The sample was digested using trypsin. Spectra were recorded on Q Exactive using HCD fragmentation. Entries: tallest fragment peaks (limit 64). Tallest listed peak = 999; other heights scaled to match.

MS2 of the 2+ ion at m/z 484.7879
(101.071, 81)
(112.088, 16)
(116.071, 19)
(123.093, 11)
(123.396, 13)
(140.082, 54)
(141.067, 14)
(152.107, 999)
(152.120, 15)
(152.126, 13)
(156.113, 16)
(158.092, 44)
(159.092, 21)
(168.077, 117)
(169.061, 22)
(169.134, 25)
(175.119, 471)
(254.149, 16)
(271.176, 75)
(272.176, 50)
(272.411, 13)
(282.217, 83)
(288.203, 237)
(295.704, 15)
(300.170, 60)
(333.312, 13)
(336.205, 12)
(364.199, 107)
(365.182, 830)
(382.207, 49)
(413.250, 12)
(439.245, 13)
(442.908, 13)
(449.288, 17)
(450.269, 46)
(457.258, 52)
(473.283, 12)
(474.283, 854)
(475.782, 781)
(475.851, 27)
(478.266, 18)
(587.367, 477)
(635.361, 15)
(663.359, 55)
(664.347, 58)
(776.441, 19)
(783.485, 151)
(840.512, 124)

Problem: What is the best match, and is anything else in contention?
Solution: QGK(+68.03)IWIR (0.99)

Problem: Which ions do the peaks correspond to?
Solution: y1 +R at 175.12; y2 +I at 288.20; y3 +W at 474.28; y4 +I at 587.37; y5 +K(+68.03) at 783.49; y6 +G at 840.51; b3 +QGK(+68.03) at 382.21; y2-NH3 at 271.18; y3-NH3 at 457.26; b2-H2O at 168.08; b2-NH3 at 169.06; b3-H2O at 364.20; b3-NH3 at 365.18; b4-NH3 at 478.27; b5-H2O at 663.36; b5-NH3 at 664.35; b6-H2O at 776.44; a1 at 101.07; a2 at 158.09; p-H2O²⁺ at 475.78; GK(+68.03) internal at 254.15; IW-CO internal at 272.18; IW internal at 300.17; R-NH3 immonium at 112.09; W immonium at 159.09